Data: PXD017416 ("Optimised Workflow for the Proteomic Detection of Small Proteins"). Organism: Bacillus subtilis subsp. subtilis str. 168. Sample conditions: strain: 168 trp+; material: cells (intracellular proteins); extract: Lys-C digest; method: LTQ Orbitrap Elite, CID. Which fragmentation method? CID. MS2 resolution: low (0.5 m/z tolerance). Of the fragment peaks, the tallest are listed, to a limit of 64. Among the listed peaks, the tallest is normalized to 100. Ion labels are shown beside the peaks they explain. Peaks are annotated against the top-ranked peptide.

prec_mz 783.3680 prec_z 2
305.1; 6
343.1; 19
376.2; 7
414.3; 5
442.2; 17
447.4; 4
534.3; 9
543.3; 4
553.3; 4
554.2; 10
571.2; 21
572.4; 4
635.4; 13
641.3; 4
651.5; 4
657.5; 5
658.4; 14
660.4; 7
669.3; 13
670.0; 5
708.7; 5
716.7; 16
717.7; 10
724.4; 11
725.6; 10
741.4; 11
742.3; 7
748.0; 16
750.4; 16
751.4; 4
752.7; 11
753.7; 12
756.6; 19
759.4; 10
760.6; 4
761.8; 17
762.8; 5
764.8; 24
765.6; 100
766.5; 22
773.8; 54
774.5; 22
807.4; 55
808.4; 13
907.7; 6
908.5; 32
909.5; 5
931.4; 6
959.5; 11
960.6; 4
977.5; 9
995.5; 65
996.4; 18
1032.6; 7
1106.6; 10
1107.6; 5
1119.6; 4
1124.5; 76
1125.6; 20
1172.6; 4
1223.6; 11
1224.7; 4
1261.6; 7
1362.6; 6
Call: no reliable match